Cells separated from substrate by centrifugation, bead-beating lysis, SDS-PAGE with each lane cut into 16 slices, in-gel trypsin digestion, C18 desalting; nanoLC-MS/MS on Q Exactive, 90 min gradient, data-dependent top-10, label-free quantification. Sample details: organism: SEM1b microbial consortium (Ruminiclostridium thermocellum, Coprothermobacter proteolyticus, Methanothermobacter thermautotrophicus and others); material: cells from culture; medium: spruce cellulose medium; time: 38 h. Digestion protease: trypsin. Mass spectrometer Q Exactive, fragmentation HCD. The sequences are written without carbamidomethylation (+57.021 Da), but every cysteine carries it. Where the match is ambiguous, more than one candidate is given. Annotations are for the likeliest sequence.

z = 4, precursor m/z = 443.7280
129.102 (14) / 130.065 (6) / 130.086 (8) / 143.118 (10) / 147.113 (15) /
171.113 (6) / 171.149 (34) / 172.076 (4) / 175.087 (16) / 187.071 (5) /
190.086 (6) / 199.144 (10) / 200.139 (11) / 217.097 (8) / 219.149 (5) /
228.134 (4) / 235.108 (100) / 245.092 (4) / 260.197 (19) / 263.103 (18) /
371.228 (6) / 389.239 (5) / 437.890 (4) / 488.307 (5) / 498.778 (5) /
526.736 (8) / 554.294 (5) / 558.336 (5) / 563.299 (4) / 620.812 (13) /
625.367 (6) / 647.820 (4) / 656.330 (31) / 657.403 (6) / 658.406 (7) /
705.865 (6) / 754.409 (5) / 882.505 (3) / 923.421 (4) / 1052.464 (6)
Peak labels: 129.102 = y1-18, 130.086 = y1-17, 143.118 = int VA-28, 147.113 = y1, 171.113 = int VA, 171.149 = int VV-28, 187.071 = int AD, 199.144 = int VV, 235.108 = a2, 245.092 = b2-18, 260.197 = y2, 263.103 = b2, 371.228 = y3-18, 389.239 = y3, 437.890 = y11^3+, 488.307 = y4, 498.778 = y8^2+, 554.294 = y9-18^2+, 563.299 = y9^2+, 620.812 = y10^2+, 625.367 = y5, 647.820 = y11-17^2+, 656.330 = y11^2+, 705.865 = y12^2+, 754.409 = y6, 882.505 = y7
Sequence: DFVVADENKEHVEIK
ID confidence: confident, 99%
Modified residues: none | Matched intensity: 78% | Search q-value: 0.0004 | Protein match: Phosphoglycerate kinase (pgk, B5Y8I0) | Measured neutral mass: 1770.883 Da | Residues whose order the peaks leave open: D1-F2